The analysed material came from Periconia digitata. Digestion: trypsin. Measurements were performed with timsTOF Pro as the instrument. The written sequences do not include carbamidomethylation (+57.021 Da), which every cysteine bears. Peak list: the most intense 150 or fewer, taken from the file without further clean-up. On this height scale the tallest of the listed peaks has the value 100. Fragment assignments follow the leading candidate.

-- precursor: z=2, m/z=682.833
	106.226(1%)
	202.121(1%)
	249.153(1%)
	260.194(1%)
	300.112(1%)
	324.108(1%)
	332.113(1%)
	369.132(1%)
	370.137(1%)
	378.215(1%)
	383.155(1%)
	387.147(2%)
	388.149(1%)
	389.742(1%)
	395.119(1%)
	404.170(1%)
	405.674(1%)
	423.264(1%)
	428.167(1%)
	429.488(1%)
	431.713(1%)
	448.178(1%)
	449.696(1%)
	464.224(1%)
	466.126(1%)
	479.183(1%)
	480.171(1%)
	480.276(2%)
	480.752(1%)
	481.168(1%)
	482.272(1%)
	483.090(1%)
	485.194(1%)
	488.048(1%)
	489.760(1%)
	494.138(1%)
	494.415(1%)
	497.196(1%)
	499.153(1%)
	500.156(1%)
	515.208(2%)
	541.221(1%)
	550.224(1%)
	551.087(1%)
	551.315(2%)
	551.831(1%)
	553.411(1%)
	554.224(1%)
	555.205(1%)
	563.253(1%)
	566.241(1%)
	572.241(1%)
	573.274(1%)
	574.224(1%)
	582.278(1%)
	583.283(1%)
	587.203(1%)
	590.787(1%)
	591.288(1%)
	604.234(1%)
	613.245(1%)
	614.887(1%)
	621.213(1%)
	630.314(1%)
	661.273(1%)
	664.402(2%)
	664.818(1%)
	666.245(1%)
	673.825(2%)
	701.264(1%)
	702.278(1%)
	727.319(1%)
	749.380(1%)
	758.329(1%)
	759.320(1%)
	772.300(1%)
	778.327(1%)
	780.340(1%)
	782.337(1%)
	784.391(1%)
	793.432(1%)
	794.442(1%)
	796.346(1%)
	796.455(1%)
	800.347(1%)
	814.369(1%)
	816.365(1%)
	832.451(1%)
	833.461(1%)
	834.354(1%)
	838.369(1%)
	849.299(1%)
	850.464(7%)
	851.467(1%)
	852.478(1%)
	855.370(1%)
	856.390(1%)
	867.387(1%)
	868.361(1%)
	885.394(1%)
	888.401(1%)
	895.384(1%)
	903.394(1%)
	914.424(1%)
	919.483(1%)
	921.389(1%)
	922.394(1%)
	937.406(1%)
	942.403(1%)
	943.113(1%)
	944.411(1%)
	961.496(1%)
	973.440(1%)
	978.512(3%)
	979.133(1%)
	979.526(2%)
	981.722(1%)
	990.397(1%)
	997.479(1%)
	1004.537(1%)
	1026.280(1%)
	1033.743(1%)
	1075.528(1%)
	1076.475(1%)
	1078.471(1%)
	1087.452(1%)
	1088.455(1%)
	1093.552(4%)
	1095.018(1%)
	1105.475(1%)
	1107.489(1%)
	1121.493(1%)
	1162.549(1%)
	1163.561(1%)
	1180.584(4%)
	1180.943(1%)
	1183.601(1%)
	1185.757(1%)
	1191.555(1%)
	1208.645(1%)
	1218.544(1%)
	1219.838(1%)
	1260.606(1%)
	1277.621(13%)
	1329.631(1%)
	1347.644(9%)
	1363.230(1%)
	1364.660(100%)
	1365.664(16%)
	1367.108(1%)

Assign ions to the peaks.
260.194  y2
369.132  b4-H2O
370.137  b4-H2O 13C
387.147  b4
388.149  b4 13C
423.264  y3
480.276  y4
480.752  y9-H2O^2
485.194  PSDQG internal
489.760  y9^2
497.196  b5-H2O
515.208  b5
551.315  y5
554.224  b6-H2O
555.205  b6-NH3
582.278  y11-NH3^2
590.787  y11^2
630.314  y12-H2O^2
664.402  y6
673.825  parent-H2O^2
701.264  b7
793.432  y7
794.442  y7 13C
796.346  b8-H2O
814.369  b8
832.451  y8-H2O
850.464  y8
851.467  y8 13C
852.478  y8 13C2
867.387  b9-H2O
868.361  b9-NH3
885.394  b9
942.403  b10
961.496  y9-NH3
978.512  y9
1075.528  y10-H2O
1087.452  b11-H2O
1088.455  b11-NH3
1093.552  y10
1105.475  b11
1162.549  y11-H2O
1163.561  y11-H2O 13C
1180.584  y11
1218.544  b12
1260.606  y12-NH3
1277.621  y12
1364.660  parent
1365.664  parent 13C

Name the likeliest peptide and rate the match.
SPSDQGELAGYLK
ID confidence: 99%
Runners-up: none in contention

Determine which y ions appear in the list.
y2, y3, y4, y5, y6, y7, y8, y9, y10, y11 and y12.

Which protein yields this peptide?
NADH-cytochrome b5 reductase (PDIGIT_LOCUS12754, A0A9W4UMU0), residues 316 to 328.

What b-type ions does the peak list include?
b4, b5, b7, b8, b9, b10, b11 and b12.

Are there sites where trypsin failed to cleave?
The peptide contains none.